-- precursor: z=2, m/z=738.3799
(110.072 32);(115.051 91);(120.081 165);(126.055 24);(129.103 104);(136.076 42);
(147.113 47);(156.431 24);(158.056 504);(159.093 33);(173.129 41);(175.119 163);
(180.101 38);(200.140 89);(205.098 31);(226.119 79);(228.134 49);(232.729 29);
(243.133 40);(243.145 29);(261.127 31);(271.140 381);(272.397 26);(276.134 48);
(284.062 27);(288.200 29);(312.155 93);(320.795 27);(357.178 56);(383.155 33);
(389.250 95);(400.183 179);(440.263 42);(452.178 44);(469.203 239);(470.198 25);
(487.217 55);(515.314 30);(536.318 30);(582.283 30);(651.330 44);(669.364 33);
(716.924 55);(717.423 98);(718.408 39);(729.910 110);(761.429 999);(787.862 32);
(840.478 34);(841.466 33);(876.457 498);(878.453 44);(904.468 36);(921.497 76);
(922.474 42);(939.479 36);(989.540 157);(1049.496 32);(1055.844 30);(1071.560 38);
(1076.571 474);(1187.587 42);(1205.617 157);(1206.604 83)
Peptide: (carb)-NLESIDPQFTIR
Confidence: very high, 99%
Elemental formula: C64H102N18O22 | Mass error: +2.5 ppm | From protein: Leucine-rich repeat and calponin homology domain-containing protein 1 (LRCH1, Q9Y2L9) | Position in protein: 559-570 | Taxon: Homo sapiens | Precursor neutral mass: 1474.745 Da | Stretches of unproven order: P7-Q8
Peaks accounted for: 120.081 [F immonium], 158.056 [b1], 175.119 [y1], 226.119 [internal PQ], 243.133 [internal LE], 243.145 [a2], 271.140 [b2], 276.134 [internal QF], 288.200 [y2], 383.155 [b3-NH3], 389.250 [y3], 400.183 [b3], 469.203 [b4-H2O], 487.217 [b4], 536.318 [y4], 582.283 [b5-H2O], 761.429 [y6], 876.457 [y7], 989.540 [y8], 1076.571 [y9], 1205.617 [y10]

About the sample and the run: Sample species: Homo sapiens. Experimental condition: strain: U2OS; treatment: hydroxyurea; time: 24 h; extract: His10-SUMO-2 conjugate purification (denaturing). Peptides were produced with trypsin as the protease. Ion dissociation was performed by HCD.